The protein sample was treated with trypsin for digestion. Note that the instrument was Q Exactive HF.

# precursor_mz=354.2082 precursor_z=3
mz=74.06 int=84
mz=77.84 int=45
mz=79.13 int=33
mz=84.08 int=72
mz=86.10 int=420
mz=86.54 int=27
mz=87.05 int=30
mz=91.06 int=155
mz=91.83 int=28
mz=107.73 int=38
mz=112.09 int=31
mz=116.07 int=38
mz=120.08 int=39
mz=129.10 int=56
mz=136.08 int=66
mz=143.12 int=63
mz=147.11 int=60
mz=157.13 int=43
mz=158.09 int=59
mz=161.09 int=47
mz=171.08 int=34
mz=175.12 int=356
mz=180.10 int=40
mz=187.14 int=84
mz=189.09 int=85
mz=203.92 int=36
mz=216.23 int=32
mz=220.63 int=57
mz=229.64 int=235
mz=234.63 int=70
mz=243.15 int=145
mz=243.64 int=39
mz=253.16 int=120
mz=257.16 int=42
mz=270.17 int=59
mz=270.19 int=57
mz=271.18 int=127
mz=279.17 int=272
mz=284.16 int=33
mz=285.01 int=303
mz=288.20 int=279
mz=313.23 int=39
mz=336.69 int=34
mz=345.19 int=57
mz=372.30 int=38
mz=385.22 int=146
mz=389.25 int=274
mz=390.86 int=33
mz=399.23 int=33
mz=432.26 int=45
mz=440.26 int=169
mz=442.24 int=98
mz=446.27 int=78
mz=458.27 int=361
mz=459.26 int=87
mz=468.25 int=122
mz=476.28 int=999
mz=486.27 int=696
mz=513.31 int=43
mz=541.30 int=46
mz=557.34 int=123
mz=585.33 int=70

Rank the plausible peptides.
LRDTVSTLR (very strong, 99%)

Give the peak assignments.
476.28	y4
486.27	b4
86.10	L/I immonium
458.27	y4-H2O
175.12	y1
288.20	y2
389.25	y3
279.17	y5-H2O^2
229.64	y4-H2O^2
385.22	b3
271.18	y2-NH3
557.34	y5-H2O
468.25	b4-H2O
253.16	b2-NH3
189.09	internal ST
74.06	T immonium
234.63	b4-H2O^2
585.33	b5
158.09	y1-NH3
270.19	b2
161.09	internal ST-CO
336.69	b6^2
171.08	internal ST-H2O
112.09	R-NH3 immonium

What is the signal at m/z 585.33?
m/z 585.33: b5, the first 5 residues (LRDTV), charge 1+.

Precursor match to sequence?
That is an error of -0.8 ppm, since the calculated m/z is 354.2085.

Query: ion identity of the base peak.
That's y4 at m/z 476.28, in other words the last 4 residues (STLR), charge 1+.

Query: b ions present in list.
b2, b3, b4, b5 and b6.